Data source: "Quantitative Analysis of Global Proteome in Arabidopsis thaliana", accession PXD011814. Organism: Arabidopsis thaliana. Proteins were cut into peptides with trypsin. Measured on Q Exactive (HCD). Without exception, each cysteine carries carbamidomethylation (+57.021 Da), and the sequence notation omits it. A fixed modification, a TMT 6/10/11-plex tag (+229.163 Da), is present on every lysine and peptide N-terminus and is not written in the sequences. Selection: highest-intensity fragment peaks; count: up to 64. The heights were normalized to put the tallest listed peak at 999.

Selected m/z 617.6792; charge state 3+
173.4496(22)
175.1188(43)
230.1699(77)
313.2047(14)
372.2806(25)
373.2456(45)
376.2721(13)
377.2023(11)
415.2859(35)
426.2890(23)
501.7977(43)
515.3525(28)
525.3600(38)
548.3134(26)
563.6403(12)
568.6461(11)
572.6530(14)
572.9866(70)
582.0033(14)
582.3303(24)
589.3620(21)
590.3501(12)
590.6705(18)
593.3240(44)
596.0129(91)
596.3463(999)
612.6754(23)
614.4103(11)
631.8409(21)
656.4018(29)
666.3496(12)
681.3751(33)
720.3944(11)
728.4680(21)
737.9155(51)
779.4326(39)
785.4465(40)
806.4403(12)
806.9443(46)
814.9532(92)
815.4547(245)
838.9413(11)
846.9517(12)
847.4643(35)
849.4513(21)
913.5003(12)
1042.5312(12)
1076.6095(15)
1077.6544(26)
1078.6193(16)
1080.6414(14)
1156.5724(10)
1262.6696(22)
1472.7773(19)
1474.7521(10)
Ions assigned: {"y1 +R": 175.1188, "y4²⁺ +NVK": 373.2456, "y6²⁺ +QE": 501.7977, "y8 +ME": 1262.6696, "y8²⁺": 631.8409, "y9²⁺ +V": 681.3751, "y10²⁺ +L": 737.9155, "b1 +M[+15.9949]": 377.2023, "b3 +LV": 589.3620, "b4 +M": 720.3944, "b5 +E": 849.4513, "y2-NH3": 515.3525, "y3-NH3": 614.4103, "y4-NH3": 728.4680, "b2-CH4SO": 426.2890, "b3-CH4SO": 525.3600, "b4-CH4SO": 656.4018, "b5-CH4SO": 785.4465, "b6-CH4SO": 913.5003, "prec-CH4SO³⁺": 596.3463, "whole tag": 230.1699}
Interpretation: M[+15.9949]LVMEQENVKR [very likely, 90%]
Molecular formula: C73[13C]8H141N19[15N]2O23S2 | Calculated mass: 1850.0160 Da | Error: -0.1 ppm | Explained intensity: 59% | Neutral mass: 1850.016 Da | Cleavage: one end was not made by the enzyme | Order not fixed by the main ion series: Q6-E7, N8-K10